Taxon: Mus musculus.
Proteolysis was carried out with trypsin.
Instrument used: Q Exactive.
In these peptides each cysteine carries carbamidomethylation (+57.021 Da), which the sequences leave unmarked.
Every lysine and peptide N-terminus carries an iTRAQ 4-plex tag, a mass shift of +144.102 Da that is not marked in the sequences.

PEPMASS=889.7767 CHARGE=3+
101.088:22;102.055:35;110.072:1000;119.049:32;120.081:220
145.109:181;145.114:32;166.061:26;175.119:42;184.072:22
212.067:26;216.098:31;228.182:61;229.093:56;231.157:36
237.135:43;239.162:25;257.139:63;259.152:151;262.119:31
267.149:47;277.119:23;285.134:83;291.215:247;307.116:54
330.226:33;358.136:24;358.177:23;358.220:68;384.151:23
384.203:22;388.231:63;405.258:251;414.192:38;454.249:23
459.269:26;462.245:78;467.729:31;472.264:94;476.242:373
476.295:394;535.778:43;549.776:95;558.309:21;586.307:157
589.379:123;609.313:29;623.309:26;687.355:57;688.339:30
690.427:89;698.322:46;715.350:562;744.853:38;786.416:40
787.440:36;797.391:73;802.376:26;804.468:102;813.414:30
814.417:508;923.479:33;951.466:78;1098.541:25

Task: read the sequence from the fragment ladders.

Precursor record: m/z 889.7767 | charge 3+ | neutral mass 2666.308 Da.

Beginning at water plus a proton (19.018), read the y ions from the C-terminus:
y1 291.215: +272.197 = K(+144.10)
y2 405.258: +114.043 = N
y3 476.295: +71.037 = A
y4 589.379: +113.084 = L/I
y5 690.427: +101.048 = T
y6 804.468: +114.041 = N
Subtract the last y ion from the whole peptide (MH+): 1862.85 = residues left unassigned

b ladder, read from the N-terminal end, beginning with a proton (1.007):
b1 259.152: +258.145 = N with the terminal +144.10
b2 358.220: +99.068 = V
b3 472.264: +114.044 = N
b4 586.307: +114.043 = N
b5 715.350: +129.043 = E
b6 814.417: +99.067 = V
b8 1098.541: +284.124 = a gap (could be F + H, in either order)

Across the two ladders, b 1098.541 to the complement of y 804.468: 765.31 = residues left unassigned

Combined: NVNNEV[gap 284.124][gap 765.31]NTLANK. These steps give only the mass of each gap. Leu and Ile weigh the same, so both are written L.

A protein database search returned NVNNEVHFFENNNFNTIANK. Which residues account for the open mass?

284.124: HF, 284.127 by calculation
765.31: FENNNF, 765.308 by calculation
Whole peptide: calculated 2666.308 Da, measured 2666.308.

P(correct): 99%
Assignments: 110.072 = immonium H | 715.350 = b5 | 814.417 = b6 | 476.295 = y3 | 476.242 = b7++ | 405.258 = y2 | 291.215 = y1 | 120.081 = immonium F | 145.109 = cleaved tag | 586.307 = b4 | 259.152 = b1 | 589.379 = y4 | 804.468 = y6 | 549.776 = b8++ | 472.264 = b3 | 690.427 = y5 | 285.134 = int(HF) | 797.391 = b6-NH3 | 358.220 = b2 | 257.139 = int(HF-CO) | 388.231 = y2-NH3 | 687.355 = a5 | 229.093 = int(NN) | 698.322 = b5-NH3 | 237.135 = int(VH) | 744.853 = b11++ | 787.440 = y6-NH3 | 231.157 = a1 | 102.055 = immonium E | 330.226 = a2 | 467.729 = b7-NH3++ | 216.098 = int(NT) | 262.119 = int(NF) | 459.269 = y3-NH3 | 623.309 = b9++ | 1098.541 = b8 | 358.136 = int(NNE) | 454.249 = b3-H2O | 277.119 = int(FE) | 384.203 = int(VHF) | 558.309 = a4